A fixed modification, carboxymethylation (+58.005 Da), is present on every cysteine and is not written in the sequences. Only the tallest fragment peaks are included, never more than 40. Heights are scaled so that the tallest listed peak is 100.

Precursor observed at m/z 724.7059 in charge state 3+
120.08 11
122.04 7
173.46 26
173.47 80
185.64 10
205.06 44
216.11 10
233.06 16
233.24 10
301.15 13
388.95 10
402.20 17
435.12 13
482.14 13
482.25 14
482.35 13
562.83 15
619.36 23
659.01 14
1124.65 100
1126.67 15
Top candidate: ACDSVTSNVLPLLLEQFHK (low)
Measured neutral mass: 2171.096 Da
Fragment annotation:
120.08 11 Imm-F
122.04 7 ?
173.46 26 ?
173.47 80 ?
185.64 10 ?
205.06 44 a2
216.11 10 ?
233.06 16 b2
233.24 10 ?
301.15 13 ?
388.95 10 ?
402.20 17 int(VTSN)
435.12 13 b4
482.14 13 ?
482.25 14 ?
482.35 13 ?
562.83 15 y9^2
619.36 23 y10^2
659.01 14 ?
1124.65 100 y9
1126.67 15 ?

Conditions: The origin of the sample is Homo sapiens. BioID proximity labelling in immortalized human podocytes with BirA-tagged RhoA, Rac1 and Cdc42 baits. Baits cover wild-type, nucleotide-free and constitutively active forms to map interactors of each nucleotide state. Sample conditions: material: immortalized podocytes, streptavidin pulldown. Peptides were generated by digestion with trypsin. For these measurements the instrument was Orbitrap Fusion.